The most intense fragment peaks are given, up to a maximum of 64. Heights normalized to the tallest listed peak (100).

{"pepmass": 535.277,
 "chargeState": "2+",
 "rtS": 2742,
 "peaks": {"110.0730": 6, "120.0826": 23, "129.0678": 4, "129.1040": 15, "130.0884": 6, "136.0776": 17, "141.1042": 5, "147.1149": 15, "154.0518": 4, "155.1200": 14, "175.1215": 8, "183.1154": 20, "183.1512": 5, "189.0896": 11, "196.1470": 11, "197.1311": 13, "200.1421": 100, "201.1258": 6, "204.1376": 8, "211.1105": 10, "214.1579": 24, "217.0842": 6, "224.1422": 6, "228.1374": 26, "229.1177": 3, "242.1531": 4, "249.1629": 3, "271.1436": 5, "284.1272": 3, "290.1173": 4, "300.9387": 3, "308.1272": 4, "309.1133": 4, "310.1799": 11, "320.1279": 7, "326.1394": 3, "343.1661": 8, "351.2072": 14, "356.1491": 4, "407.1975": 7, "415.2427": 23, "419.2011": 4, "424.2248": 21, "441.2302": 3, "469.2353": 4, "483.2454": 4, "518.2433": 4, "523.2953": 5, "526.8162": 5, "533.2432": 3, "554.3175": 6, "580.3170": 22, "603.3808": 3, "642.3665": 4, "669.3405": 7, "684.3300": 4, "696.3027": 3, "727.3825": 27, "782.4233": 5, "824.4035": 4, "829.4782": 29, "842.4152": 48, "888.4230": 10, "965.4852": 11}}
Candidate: NIDFGVNYK
Match probability: 50%
Could also be: NLDFGVNYK - 50%
Leucine and isoleucine cannot be told apart here.
Measured neutral mass: 1068.539 Da
What each peak is, assuming the first:
147.1149 → y1
310.1799 → y2
424.2248 → y3
523.2953 → y4
580.3170 → y5
727.3825 → y6
842.4152 → y7
228.1374 → b2
343.1661 → b3
129.1040 → y1-H2O
130.0884 → y1-NH3
407.1975 → y3-NH3
824.4035 → y7-H2O
211.1105 → b2-NH3
326.1394 → b3-NH3
200.1421 → a2
271.1436 → int. GVN
320.1279 → int. DFG
419.2011 → int. DFGV
120.0826 → imm F
136.0776 → imm Y

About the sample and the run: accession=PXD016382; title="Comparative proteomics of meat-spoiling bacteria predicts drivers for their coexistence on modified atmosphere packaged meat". Sample details: material: bacterial cells; medium: meat simulation medium; time: exponential growth phase. The protein sample was treated with trypsin for digestion. Mass spectrometer Q Exactive HF-X, fragmentation HCD.